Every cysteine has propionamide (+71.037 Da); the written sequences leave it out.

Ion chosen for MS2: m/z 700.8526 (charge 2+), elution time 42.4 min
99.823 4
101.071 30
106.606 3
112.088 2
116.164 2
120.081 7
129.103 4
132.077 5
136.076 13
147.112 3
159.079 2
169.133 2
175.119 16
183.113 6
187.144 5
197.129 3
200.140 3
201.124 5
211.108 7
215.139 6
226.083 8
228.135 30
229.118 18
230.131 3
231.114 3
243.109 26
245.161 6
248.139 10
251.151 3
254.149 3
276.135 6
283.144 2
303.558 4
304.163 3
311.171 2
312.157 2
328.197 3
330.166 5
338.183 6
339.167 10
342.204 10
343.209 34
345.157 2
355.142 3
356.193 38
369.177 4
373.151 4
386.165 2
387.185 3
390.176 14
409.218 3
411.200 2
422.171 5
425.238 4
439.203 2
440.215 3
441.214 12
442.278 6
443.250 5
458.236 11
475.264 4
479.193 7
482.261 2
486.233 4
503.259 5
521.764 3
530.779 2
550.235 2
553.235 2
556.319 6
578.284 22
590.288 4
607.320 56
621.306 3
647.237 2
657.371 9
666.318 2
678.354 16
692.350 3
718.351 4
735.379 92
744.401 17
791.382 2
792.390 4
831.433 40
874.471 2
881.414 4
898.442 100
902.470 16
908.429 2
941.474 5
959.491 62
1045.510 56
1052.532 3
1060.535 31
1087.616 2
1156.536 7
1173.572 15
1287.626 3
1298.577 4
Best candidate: INQFYGAPTAYR
Chance of being right: 0.99
Modifications: none
Calculated mass: 1399.6884 Da
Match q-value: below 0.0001
Order taken from the database: P8-T9
Ion assignments: 101.071 (immonium Q) | 112.088 (immonium R-NH3) | 120.081 (immonium F) | 136.076 (immonium Y) | 175.119 (y1) | 200.140 (a2) | 211.108 (b2-NH3) | 228.135 (b2) | 243.109 (internal NQ) | 248.139 (internal QF-CO) | 276.135 (internal QF) | 328.197 (a3) | 338.183 (y2) | 339.167 (b3-NH3) | 356.193 (b3) | 390.176 (internal NQF) | 409.218 (y3) | 441.214 (y8-NH3^2) | 475.264 (a4) | 486.233 (b4-NH3) | 503.259 (b4) | 578.284 (y10-H2O^2) | 590.288 (y5-NH3) | 607.320 (y5) | 666.318 (b5) | 678.354 (y6) | 718.351 (y7-NH3) | 735.379 (y7) | 881.414 (y8-NH3) | 898.442 (y8) | 1045.510 (y9) | 1156.536 (y10-NH3) | 1173.572 (y10) | 1287.626 (y11)
Likely interfering peptide: LDLTGASSTNVPAR [z=2] - 229.118 (b2) | 342.204 (b3) | 343.209 (y3) | 442.278 (y4) | 443.250 (b4) | 556.319 (y5) | 657.371 (y6) | 744.401 (y7) | 831.433 (y8) | 902.470 (y9) | 959.491 (y10) | 1060.535 (y11)

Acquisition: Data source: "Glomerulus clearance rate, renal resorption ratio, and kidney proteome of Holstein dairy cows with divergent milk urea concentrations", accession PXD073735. organism=Bos taurus. Sample conditions: strain: German Holstein; material: kidney cortex and medulla; medium: total mixed ration, 15% crude protein. Protein cleavage by trypsin. MS used: Q Exactive HF.